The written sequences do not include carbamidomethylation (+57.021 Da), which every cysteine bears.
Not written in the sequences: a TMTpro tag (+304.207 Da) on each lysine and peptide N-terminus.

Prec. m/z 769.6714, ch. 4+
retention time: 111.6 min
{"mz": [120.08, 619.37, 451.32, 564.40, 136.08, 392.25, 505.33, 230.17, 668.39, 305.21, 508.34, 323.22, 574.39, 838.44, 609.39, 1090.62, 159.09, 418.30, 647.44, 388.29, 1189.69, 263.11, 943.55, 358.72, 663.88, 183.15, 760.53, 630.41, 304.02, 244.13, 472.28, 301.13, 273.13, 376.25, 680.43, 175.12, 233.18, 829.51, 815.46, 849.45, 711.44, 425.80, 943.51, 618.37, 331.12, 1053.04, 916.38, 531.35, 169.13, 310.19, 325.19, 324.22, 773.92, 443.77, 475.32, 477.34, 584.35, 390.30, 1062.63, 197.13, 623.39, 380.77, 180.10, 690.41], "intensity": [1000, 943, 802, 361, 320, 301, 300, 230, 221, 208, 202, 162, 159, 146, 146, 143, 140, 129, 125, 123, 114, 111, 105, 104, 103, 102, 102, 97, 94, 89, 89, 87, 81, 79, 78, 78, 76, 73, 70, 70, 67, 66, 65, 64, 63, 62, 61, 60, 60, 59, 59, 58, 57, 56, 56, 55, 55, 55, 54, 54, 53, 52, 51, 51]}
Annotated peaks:
120.08	Imm-F
136.08	Imm-Y
273.13	internal HY-CO
301.13	internal HY
305.21	cleaved tag
325.19	internal INP
331.12	internal TND
392.25	b1
451.32	y1
477.34	a2
505.33	b2
564.40	y2
619.37	b3
647.44	y3-CH4SO
663.88	b10^2
711.44	y3
760.53	y4-CH4SO
773.92	b12^2
829.51	b5
838.44	b13^2
943.55	b7
1053.04	b17^2
1062.63	a8
1090.62	b8
1189.69	b9
Peptide candidates:
- SINPLGGFVHYGEVTNDFIM[+15.9949]LK (prob. 0.99)
Modifications: oxidation on M20; Molecular formula: C129[13C]14H221N29[15N]4O39S; Calculated mass: 3074.6396 Da; Error: +5.5 ppm; Intensity explained: 61%; Backbone bonds with an ion: 14 of 21; Source protein: Large ribosomal subunit protein uL3 (Rpl3, P21531); Residues: 313-334; Taxon: Rattus norvegicus; Residues the ladder does not order: P4-L5, Y11-G12, V14-D17, F18-I19

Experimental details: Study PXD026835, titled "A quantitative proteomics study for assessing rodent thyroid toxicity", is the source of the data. Material from Rattus norvegicus was analysed. Male Wistar rats were fed the direct thyroid toxicant propylthiouracil or the indirect toxicant phenytoin at two doses for 2 or 4 weeks, or 4 weeks plus 2 weeks recovery, with vehicle-diet controls, to study thyroid toxicity by multi-omics. Liver and thyroid proteomes were measured in TMTpro 16-plex mixes, each combining treatment groups, controls and a pooled reference. The runs here are the two fractions of one liver TMT mix. Peptides were generated by digestion with trypsin. Recorded with HCD fragmentation (instrument: Q Exactive HF).